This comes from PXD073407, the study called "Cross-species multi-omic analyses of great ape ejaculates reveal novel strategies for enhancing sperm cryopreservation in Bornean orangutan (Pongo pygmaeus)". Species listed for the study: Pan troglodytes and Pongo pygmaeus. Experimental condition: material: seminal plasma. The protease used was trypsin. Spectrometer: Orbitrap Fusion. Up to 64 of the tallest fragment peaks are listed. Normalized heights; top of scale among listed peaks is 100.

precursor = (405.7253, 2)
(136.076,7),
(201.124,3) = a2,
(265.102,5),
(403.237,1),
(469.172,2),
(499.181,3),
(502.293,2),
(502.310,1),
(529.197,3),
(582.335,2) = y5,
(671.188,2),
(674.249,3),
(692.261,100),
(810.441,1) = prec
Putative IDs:
- DLNALHK	toss-up